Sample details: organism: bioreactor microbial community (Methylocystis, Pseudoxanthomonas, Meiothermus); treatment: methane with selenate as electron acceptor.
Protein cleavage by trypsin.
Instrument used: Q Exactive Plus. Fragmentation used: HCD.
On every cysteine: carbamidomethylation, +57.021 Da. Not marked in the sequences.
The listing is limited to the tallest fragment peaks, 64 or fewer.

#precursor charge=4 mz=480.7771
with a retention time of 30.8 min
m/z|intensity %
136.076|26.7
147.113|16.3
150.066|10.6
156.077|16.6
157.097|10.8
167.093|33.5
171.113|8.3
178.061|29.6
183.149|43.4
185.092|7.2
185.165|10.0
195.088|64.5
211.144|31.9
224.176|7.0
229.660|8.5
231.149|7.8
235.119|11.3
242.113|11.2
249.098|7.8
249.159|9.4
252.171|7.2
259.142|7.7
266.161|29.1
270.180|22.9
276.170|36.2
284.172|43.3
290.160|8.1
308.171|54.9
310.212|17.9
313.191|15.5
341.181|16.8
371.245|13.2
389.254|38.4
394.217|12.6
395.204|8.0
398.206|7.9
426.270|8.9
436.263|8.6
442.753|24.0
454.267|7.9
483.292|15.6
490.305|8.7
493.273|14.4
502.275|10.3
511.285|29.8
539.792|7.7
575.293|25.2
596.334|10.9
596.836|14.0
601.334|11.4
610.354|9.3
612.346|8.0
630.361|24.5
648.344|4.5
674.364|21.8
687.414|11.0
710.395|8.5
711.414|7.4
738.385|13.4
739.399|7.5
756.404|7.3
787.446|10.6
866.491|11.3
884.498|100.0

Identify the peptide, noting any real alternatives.
FKLPSGVIGHPIVYQHK
Conf.: very strong, 99%
Other candidates: none in contention

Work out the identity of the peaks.
147.11 = y1, 284.17 = y2, 575.29 = y4, 674.36 = y5, 787.45 = y6, 884.50 = y7, 442.75 = y7²⁺, 511.29 = y8²⁺, 539.79 = y9²⁺, 596.33 = y10²⁺, 276.17 = b2, 389.25 = b3, 630.36 = b6, 266.16 = y2-H2O, 394.22 = y3-H2O, 395.20 = y3-NH3, 259.14 = b2-NH3, 371.25 = b3-H2O, 612.35 = b6-H2O, 711.41 = b7-H2O, 242.11 = int. PSG, 270.18 = int. GVI, 308.17 = int. IGH, 310.21 = int. PIV, 341.18 = int. PSGV, 426.27 = int. KLPS, 454.27 = int. PSGVI, 601.33 = int. PIVYQ, 136.08 = imm Y, 596.84 = y10²⁺ iso1

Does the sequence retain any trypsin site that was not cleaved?
Count: 1. Location: after K2.

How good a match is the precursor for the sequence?
The computed m/z is 480.7768; the error is therefore +0.6 ppm.

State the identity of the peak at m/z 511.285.
The signal at m/z 511.285 is annotated y8²⁺: the last 8 residues (HPIVYQHK), charge 2+.

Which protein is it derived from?
Methanol dehydrogenase (LMG27198_46080, A0A9W6LUK1, Methylocystis echinoides), residues 537 to 553 (shared; other genes: 2).